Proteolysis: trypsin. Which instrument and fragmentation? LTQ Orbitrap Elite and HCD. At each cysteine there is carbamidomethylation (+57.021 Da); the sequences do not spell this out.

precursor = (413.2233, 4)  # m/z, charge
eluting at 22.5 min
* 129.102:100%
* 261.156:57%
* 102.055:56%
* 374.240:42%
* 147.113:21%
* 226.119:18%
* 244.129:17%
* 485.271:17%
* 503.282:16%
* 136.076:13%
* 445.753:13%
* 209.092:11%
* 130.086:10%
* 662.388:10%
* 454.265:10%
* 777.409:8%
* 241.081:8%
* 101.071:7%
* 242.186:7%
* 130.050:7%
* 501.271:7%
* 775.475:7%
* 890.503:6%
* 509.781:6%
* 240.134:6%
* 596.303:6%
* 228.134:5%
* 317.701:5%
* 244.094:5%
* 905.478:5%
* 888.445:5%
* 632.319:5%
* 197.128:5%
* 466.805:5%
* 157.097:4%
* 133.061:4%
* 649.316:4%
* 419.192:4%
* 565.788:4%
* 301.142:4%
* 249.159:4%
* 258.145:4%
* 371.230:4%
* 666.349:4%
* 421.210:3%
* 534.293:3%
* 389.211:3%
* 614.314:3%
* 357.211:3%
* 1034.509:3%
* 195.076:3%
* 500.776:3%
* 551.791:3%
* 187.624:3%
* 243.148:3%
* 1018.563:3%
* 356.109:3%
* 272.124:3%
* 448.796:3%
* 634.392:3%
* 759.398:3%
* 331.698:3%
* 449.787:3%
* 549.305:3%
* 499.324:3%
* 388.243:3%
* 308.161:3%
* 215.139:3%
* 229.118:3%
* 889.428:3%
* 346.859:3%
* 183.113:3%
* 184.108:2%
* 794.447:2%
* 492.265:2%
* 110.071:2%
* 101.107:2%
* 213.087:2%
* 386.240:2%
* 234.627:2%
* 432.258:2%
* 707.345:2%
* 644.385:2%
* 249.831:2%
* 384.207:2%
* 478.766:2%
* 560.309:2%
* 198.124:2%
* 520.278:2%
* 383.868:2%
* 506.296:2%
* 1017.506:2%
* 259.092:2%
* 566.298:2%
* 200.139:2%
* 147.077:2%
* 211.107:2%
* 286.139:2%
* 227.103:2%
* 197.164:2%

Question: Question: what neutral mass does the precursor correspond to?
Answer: Applying (m/z − 1.00728) × 4 yields 1648.864 Da.

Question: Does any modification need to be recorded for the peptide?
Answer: No, nothing to report.

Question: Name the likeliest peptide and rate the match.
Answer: IKEKYIDQEELNK
Probability correct: 0.99

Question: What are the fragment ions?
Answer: 129.102 = y1-18, 261.156 = y2, 102.055 = imm. E, 374.240 = y3, 147.113 = y1, 244.129 = y2-17, 485.271 = y4-18, 503.282 = y4, 136.076 = imm. Y, 445.753 = b7(2+), 130.086 = y1-17, 662.388 = b5, 241.081 = internal-EE-18, 101.071 = imm. Q, 242.186 = b2, 501.271 = b8-17(2+), 775.475 = b6, 890.503 = b7, 509.781 = b8(2+), 240.134 = internal-KE-18, 228.134 = internal-LN, 244.094 = internal-DQ, 632.319 = y5, 565.788 = b9-17(2+), 258.145 = internal-KE, 371.230 = b3, 421.210 = internal-EKY, 534.293 = internal-EKYI, 614.314 = y5-18, 357.211 = y3-17, 500.776 = b8-18(2+), 187.624 = y3(2+), 1018.563 = b8, 634.392 = a5, 331.698 = b5(2+), 549.305 = internal-KEKY, 499.324 = b4, 388.243 = b6(2+), 229.118 = internal-ID, 101.107 = imm. K, 386.240 = internal-KEK, 520.278 = internal-KYID, 259.092 = internal-EE, 200.139 = internal-LN-28

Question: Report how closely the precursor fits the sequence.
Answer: The theoretical m/z is 413.2241, which gives an error of -1.9 ppm.

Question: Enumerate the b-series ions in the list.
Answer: b2, b3, b4, b5, b6, b7 and b8.